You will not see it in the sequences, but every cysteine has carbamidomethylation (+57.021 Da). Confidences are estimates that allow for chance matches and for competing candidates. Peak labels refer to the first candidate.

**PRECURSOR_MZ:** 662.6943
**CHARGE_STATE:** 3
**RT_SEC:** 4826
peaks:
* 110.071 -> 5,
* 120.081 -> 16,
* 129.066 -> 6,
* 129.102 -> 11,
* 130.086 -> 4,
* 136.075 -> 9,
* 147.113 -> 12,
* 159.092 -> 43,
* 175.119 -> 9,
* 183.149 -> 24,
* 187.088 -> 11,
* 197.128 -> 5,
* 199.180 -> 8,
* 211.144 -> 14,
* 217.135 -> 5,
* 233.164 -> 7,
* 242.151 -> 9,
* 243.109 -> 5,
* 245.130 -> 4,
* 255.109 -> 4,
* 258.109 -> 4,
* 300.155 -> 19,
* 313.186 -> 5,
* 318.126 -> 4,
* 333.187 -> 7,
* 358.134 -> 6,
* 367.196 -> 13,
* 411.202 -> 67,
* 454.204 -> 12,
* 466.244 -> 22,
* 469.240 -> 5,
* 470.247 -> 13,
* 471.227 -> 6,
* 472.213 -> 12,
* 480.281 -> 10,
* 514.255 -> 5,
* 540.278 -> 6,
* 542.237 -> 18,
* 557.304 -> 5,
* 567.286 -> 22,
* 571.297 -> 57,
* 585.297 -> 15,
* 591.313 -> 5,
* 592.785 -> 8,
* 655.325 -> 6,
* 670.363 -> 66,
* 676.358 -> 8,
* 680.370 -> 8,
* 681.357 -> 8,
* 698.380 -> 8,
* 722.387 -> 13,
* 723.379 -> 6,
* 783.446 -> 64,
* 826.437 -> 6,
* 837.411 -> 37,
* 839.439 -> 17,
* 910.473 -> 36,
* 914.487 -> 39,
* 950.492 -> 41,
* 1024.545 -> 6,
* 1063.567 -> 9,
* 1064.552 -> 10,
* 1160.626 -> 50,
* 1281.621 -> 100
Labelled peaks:
147.113  y1
367.196  y3
480.281  y4
722.387  y6
837.411  y7
950.492  y8
1063.567  y9
1160.626  y10
129.066  b2
472.213  b7
585.297  b8
698.380  b9
826.437  b10
129.102  y1-H2O
130.086  y1-NH3
591.313  y5-NH3
255.109  b4-H2O
454.204  b7-H2O
567.286  b8-H2O
680.370  b9-H2O
557.304  a8
242.151  int(GAL)
313.186  int(AGAL)
358.134  int(DNQ)
681.357  int(PLLDNQ)
136.075  Y immonium
Matches:
- AGGSAGALLQPLLDNQIGYK (99%)
Modified residues: none
Theoretical neutral mass: 1985.0582 Da
Explained intensity: 31%
Organism: Apis mellifera
Measured neutral mass: 1985.061 Da
Stretches of unproven order: A1-G2, G3-A7, N15-Q16, G18-Y19

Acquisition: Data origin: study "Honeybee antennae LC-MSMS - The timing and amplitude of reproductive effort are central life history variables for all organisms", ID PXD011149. Species sampled: Apis mellifera. Protease: trypsin. These spectra were measured on Q Exactive.